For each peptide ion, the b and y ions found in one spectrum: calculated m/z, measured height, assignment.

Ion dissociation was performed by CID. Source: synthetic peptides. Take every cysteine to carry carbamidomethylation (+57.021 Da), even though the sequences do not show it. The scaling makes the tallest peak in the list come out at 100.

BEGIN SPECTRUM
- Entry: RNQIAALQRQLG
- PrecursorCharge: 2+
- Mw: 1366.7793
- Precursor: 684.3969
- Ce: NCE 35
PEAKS
271.151 3% (b2)
317.182 1% (y3)
327.688 2% (b6++)
384.230 4% (b7++)
393.235 1% (y7++)
399.210 9% (b3)
428.754 7% (y8++)
448.259 5% (b8++)
473.283 8% (y4)
485.296 6% (y9++)
512.294 35% (b4)
526.310 100% (b9++)
549.325 7% (y10++)
583.331 50% (b5)
590.339 39% (b10++)
601.342 17% (y5)
606.346 7% (y11++)
646.881 21% (b11++)
654.368 48% (b6)
714.426 8% (y6)
767.452 45% (b7)
785.463 18% (y7)
856.500 28% (y8)
895.511 45% (b8)
969.584 18% (y9)
1051.612 4% (b9)
1097.643 18% (y10)
1211.686 30% (y11)
END SPECTRUM

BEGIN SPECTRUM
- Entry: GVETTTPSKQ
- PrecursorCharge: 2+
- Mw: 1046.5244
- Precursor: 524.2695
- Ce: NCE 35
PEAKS
157.097 5% (b2)
275.171 4% (y2)
286.140 6% (b3)
362.203 3% (y3)
387.187 9% (b4)
446.225 19% (y8++)
451.235 2% (b9++)
459.256 100% (y4)
488.235 15% (b5)
560.304 46% (y5)
589.283 33% (b6)
661.352 19% (y6)
762.399 24% (y7)
773.368 3% (b8)
891.442 17% (y8)
901.463 36% (b9)
END SPECTRUM

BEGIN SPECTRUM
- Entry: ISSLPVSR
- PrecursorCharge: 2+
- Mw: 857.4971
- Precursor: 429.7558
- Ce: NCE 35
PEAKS
201.123 31% (b2)
229.640 14% (y4++)
262.151 2% (y2)
286.182 2% (y5++)
288.155 4% (b3)
329.698 2% (y6++)
361.219 2% (y3)
373.214 13% (y7++)
401.239 29% (b4)
458.272 100% (y4)
571.356 11% (y5)
658.388 94% (y6)
745.420 21% (y7)
END SPECTRUM

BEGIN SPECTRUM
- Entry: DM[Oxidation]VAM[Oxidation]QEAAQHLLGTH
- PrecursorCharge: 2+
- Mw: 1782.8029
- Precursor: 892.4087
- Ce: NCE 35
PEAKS
314.146 32% (y3)
362.138 11% (b3)
427.230 21% (y4)
433.175 11% (b4)
540.314 16% (y5)
580.211 11% (b5)
676.325 16% (y12++)
677.373 58% (y6)
679.297 16% (b12++)
708.269 11% (b6)
711.843 37% (y13++)
735.839 21% (b13++)
761.378 58% (y14++)
764.350 11% (b14++)
805.432 32% (y7)
814.874 21% (b15++)
834.895 100% (y15++)
837.312 37% (b7)
876.469 63% (y8)
908.349 11% (b8)
947.506 53% (y9)
979.386 16% (b9)
1076.548 32% (y10)
1107.445 16% (b10)
1204.607 16% (y11)
1244.503 16% (b11)
1351.642 21% (y12)
1357.588 21% (b12)
1422.679 16% (y13)
1470.672 47% (b13)
1527.693 11% (b14)
1628.741 21% (b15)
END SPECTRUM